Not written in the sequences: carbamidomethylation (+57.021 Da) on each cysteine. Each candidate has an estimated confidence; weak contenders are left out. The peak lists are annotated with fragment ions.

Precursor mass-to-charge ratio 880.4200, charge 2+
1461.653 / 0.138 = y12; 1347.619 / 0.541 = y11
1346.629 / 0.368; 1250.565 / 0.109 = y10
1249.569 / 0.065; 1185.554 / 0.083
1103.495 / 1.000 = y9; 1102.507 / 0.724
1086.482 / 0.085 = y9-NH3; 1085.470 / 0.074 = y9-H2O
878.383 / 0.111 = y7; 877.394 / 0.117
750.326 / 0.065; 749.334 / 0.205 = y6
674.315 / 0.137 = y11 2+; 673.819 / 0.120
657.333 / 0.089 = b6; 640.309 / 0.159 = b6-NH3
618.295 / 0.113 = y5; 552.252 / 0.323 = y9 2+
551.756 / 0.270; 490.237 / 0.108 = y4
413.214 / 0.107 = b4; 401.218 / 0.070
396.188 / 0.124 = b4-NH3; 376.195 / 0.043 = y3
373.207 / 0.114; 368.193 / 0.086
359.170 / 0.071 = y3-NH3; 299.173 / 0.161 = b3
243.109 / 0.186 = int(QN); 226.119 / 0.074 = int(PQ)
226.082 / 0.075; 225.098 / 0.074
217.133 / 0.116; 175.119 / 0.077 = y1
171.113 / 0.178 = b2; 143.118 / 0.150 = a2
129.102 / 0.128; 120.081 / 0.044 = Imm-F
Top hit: GLQNPFPQQ(deam)MQNNSR [0.40]; alternatively GLQNPFPQQMQNNSR picked at isotope +1 [0.25]; alternatively GLQNPFPQ(deam)QMQNNSR [0.20]
Observed mass: 1758.825 Da

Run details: Sample origin: Homo sapiens. The protease here was trypsin. Fragmentation was done with HCD.